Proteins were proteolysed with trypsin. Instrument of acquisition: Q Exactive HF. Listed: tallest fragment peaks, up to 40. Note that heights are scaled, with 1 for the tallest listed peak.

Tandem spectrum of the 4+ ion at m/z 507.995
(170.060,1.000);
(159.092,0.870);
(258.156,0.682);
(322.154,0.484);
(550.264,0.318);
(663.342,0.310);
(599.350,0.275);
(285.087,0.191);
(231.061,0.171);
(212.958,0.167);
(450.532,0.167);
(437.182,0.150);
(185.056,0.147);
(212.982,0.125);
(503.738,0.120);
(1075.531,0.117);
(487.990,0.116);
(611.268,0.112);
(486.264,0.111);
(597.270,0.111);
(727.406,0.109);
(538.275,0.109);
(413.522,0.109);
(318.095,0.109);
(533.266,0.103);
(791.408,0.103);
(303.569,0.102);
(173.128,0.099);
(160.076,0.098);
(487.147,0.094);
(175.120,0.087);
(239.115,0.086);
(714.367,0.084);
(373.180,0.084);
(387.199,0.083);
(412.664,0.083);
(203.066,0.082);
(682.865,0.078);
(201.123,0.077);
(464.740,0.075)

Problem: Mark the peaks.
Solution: [(175.12, "y1"), (322.15, "y2"), (437.18, "y3"), (550.26, "y4"), (663.34, "y5"), (791.41, "y6"), (464.74, "y7^2+"), (1075.53, "y8"), (538.28, "y8^2+"), (413.52, "b10^3+"), (258.16, "y2-CH4SO"), (373.18, "y3-CH4SO"), (486.26, "y4-CH4SO"), (599.35, "y5-CH4SO"), (727.41, "y6-CH4SO"), (387.20, "y6-H2O^2+"), (503.74, "precursor-NH3^4+"), (318.10, "DDS internal"), (159.09, "imm W")]

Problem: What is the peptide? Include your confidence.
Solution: WDDSVTHIFHQLLDM[+15.9949]R
Confidence: very strong

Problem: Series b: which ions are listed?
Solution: b10.

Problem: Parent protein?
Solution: Large ribosomal subunit protein mL38 (MRPL38, Q3ZBF3), residues 323 to 338.

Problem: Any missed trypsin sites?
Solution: No, none.